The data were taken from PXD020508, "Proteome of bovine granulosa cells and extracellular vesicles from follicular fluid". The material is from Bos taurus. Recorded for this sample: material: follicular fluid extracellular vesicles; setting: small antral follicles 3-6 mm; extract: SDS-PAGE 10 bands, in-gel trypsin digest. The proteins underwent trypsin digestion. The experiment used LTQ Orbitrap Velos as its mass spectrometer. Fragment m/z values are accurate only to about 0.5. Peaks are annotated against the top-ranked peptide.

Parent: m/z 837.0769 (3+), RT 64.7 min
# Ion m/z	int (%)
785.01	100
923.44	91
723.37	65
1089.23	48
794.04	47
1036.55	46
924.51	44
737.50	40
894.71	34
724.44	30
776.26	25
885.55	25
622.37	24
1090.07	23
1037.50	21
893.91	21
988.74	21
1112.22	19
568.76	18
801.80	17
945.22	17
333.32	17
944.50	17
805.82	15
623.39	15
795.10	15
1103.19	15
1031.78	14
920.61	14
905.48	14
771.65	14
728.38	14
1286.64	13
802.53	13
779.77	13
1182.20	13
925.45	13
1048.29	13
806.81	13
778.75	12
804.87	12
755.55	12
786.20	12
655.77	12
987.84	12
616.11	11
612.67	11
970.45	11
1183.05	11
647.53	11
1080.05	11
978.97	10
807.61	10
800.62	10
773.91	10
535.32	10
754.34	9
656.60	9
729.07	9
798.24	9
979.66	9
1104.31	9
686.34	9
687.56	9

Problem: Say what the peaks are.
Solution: 333.32 y2 +WK | 535.32 y4 +SD | 622.37 y5 +S | 723.37 y6 +T | 923.44 y8 +SL | 1036.55 y9 +L | 1286.64 y11 +SY | 1048.29 y19(2+) | 1112.22 y20(2+) +Q | 568.76 b11(2+) | 612.67 b12(2+) +S | 655.77 b13(2+) +S | 737.50 b14(2+) +Y | 794.04 b15(2+) +L | 893.91 b17(2+) +SL | 944.50 b18(2+) +T | 1031.78 b20(2+) +SS | 1089.23 b21(2+) +D | 1182.20 b22(2+) +W | 905.48 y8-H2O | 686.34 b7-NH3 | 728.38 b14-H2O(2+) | 978.97 b19-H2O(2+) | 1080.05 b21-H2O(2+) | 724.44 y6 13C | 924.51 y8 13C | 1037.50 y9 13C

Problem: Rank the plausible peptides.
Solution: ASKQSNSKYAASSYLSLTSSDWK [99%]

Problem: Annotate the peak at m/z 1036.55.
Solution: m/z 1036.55 is assigned as y9, that is, the last 9 residues (LSLTSSDWK), charge 1+.

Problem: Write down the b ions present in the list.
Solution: b11, b12, b13, b14, b15, b17, b18, b20, b21 and b22.

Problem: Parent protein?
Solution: Ig-like domain-containing protein (A5PK72), residues 188 to 210; the same sequence is also encoded elsewhere (other genes: 7).

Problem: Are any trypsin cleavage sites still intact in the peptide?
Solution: 2, located after K3 and K8.